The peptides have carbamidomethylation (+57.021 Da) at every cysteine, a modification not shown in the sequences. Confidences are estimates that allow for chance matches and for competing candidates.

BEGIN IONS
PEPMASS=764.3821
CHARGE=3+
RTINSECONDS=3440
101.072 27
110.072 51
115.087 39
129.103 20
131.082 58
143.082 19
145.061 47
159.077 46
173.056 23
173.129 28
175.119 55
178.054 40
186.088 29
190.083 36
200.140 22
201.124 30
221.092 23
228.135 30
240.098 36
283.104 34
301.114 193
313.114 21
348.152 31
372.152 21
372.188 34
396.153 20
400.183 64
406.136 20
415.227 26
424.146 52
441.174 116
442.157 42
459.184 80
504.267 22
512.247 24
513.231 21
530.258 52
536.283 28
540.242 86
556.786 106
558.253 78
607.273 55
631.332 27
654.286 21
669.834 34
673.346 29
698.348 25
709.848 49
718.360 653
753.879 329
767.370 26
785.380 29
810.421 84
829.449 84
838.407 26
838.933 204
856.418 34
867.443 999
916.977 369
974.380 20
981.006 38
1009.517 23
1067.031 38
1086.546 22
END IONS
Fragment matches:
867.443: y17 2+
718.360: y13 2+
916.977: y18 2+
753.879: y14 2+
838.933: y16 2+
301.114: internal N(deam)GQ
441.174: b5-H2O
556.786: y10 2+
540.242: b6-H2O
829.449: y7
810.421: y15 2+
459.184: b5
558.253: b6
400.183: internal N(deam)GQV
131.082: a2
607.273: internal PPEPAD
175.119: y1
530.258: a6
709.848: y13-NH3 2+
145.061: internal N(deam)G-CO
159.077: b2
442.157: b5-NH3
1067.031: y21 2+
981.006: y19 2+
669.834: y12 2+
856.418: b10
228.135: internal QV
785.380: b9
186.088: internal GQ
673.346: y6
101.072: immonium Q
838.407: b10-H2O
415.227: y7 2+
767.370: b9-H2O
173.056: internal N(deam)G
1009.517: y20 2+
200.140: internal QV-CO
372.152: internal AN(deam)GQ
654.286: b8-H2O
313.114: b4-H2O
Proposed sequence: SAN(deam)GQVGGLAPPEPADRPCAGLR - 99%
Modifications: deamidation on N3 | Elemental formula: C95H155N31O33S | Calculated mass: 2290.1124 Da | Bonds covered: 14 of 22 | Organism: Homo sapiens | Precursor neutral mass: 2290.124 Da

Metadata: The sample originates from Homo sapiens. Sample details: strain: U2OS; material: cells; method: Q Exactive HF. Peptides were produced with trypsin as the protease. The experiment used HCD for fragmentation.